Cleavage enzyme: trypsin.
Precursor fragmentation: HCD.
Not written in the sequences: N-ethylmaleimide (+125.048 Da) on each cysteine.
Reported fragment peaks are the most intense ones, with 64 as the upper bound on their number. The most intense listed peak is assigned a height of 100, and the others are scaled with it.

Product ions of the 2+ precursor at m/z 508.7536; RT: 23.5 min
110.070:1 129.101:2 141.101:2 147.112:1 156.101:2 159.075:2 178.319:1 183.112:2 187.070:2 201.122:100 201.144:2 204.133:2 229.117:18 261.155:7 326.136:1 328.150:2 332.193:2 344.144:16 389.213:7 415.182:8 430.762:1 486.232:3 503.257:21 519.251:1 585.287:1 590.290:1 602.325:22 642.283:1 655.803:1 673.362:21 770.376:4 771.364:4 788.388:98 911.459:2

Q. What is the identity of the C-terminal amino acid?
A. Lysine [K].

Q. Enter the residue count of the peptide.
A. The peptide is 11 residues long.

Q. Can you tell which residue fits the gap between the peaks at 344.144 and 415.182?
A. A gap of 71.038 fits alanine (A), residue mass 71.037.

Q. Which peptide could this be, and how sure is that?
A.
- DIDAVNGAGGK (99%)

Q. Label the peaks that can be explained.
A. 129.101 y1-H2O, 147.112 y1, 159.075 int(DA-CO), 187.070 int(DA), 201.122 a2, 204.133 y2, 229.117 b2, 261.155 y3, 326.136 b3-H2O, 332.193 y4, 344.144 b3, 389.213 y5, 415.182 b4, 486.232 y6-NH3, 503.257 y6, 602.325 y7, 673.362 y8, 770.376 y9-H2O, 771.364 y9-NH3, 788.388 y9